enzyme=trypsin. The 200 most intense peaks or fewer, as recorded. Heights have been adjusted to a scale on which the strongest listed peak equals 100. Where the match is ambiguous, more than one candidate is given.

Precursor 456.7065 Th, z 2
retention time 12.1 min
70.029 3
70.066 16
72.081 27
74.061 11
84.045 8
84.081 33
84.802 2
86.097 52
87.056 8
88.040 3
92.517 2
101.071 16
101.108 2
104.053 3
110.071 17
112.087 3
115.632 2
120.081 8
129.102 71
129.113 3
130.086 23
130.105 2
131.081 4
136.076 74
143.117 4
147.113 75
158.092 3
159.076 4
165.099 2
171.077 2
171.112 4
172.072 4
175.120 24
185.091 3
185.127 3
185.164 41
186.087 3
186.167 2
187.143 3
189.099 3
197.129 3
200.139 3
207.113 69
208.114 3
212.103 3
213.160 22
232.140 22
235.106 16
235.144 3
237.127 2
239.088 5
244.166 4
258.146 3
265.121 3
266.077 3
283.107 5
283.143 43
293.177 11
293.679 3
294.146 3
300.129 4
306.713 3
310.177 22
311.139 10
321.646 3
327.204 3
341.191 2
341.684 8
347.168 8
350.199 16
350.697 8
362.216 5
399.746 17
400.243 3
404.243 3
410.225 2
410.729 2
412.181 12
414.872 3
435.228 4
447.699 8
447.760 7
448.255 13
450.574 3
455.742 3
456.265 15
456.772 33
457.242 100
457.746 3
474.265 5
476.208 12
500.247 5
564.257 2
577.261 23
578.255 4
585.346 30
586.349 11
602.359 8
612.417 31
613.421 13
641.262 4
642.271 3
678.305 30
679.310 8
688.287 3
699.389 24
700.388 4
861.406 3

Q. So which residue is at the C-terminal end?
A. Arginine, R.

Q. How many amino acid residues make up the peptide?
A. The peptide has 8 residues.

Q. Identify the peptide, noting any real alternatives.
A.
#1 AYTTEDGR - 99%

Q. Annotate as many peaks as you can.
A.
175.120,y1
232.140,y2
347.168,y3
476.208,y4
577.261,y5
678.305,y6
235.106,b2
158.092,y1-NH3
412.181,y7-H2O 2+
207.113,a2
447.699,p-H2O 2+
74.061,Imm-T
84.045,Imm-E-H2O
88.040,Imm-D
112.087,Imm-R-NH3
129.113,Imm-R
136.076,Imm-Y
208.114,a2 M+1
679.310,y6 M+1